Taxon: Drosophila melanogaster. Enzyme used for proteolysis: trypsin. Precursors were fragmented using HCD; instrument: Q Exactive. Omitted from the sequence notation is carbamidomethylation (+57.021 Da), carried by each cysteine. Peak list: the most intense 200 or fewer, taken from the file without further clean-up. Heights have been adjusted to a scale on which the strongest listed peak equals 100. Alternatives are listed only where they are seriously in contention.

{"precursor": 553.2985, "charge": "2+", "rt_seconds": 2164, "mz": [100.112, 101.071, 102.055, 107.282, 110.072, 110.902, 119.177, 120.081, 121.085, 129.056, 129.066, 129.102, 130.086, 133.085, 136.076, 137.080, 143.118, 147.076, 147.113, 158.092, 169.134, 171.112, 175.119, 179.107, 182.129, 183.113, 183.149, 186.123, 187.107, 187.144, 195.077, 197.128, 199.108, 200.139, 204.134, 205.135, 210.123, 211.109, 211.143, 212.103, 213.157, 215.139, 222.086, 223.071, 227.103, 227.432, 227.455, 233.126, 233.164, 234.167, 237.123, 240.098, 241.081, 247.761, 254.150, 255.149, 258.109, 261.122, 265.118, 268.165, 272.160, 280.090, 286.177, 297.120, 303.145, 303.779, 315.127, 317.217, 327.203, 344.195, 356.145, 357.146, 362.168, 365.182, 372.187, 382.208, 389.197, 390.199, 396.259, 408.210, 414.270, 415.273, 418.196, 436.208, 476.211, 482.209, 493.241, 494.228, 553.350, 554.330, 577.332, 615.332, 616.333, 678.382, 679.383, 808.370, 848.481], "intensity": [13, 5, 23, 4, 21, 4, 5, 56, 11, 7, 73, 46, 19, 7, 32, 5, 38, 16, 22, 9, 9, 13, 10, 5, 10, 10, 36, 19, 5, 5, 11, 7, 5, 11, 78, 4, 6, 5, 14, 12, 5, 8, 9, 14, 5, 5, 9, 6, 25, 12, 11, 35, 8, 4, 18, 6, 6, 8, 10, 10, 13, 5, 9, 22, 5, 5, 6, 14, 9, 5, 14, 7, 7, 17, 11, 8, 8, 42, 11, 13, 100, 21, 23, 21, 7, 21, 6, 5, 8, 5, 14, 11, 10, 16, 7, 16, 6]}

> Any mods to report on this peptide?
No reportable modification.

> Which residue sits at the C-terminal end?
Lysine, written K.

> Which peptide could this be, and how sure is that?
EQGITYPIGK
How sure: 99%

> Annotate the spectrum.
y1 +K (147.11), y2 +G (204.13), y3 +I (317.22), y4 +P (414.27), y5 +Y (577.33), y6 +T (678.38), y8 +GI (848.48), b2 +EQ (258.11), b3 +G (315.13), y1-H2O (129.10), y1-NH3 (130.09), y2-H2O (186.12), y2-NH3 (187.11), y4-H2O (396.26), b2-H2O (240.10), b2-NH3 (241.08), b3-H2O (297.12), a1 (102.06), int. GIT-H2O (254.15), int. PIG (268.17), int. GIT (272.16), int. TYP (362.17), immonium Q (101.07), immonium Y (136.08), immonium Y+i (137.08), y2+i (205.14), y4+i (415.27), y6+i (679.38)

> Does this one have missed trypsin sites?
No missed cleavages.

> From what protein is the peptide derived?
Fatty acid synthase (FASN1, B7Z001), residues 398 to 407; number of other genes with the same peptide: 1.

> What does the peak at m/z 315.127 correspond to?
What appears at m/z 315.127 is b3, namely the first 3 residues (EQG), charge 1+.

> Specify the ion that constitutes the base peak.
Ion y4 is the peak at m/z 414.270: the last 4 residues (PIGK), charge 1+.